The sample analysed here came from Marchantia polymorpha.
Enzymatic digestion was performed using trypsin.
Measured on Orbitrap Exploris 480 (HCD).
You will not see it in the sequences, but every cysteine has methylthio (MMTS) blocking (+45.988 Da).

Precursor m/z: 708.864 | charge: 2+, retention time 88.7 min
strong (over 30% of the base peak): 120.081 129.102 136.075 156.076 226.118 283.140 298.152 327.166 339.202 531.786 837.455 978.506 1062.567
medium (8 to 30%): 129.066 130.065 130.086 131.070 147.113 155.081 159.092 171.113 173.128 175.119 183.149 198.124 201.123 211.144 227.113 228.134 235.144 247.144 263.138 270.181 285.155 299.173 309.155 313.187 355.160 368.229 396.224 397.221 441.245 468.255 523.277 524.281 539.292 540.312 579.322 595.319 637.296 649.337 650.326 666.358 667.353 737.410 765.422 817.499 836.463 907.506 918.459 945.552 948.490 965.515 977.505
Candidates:
1. [-17.0265]-QSGVPQGLQAAVAAH: 99%
Mods: cyclisation to pyroglutamate on the N-terminus | Formula: C61H97N19O20 | Theoretical neutral mass: 1415.7157 Da | Intensity explained: 48% | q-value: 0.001 | Observed mass: 1415.713 Da | Residues the ladder does not order: Q1-V4
Fragment matches: 156.076 is y1, 227.113 is y2, 283.140 is internal-PQG, 298.152 is y3, 299.173 is internal-QGL, 313.187 is internal-LQA, 327.166 is a4, 355.160 is b4, 396.224 is internal-PQGL, 397.221 is y4, 468.255 is y5, 523.277 is y11-NH3^2, 524.281 is internal-PQGLQ, 531.786 is y11^2, 539.292 is y6, 595.319 is internal-PQGLQA, 637.296 is b7, 650.326 is y7-NH3, 667.353 is y7, 837.455 is y9, 948.490 is y10-NH3, 965.515 is y10, 1062.567 is y11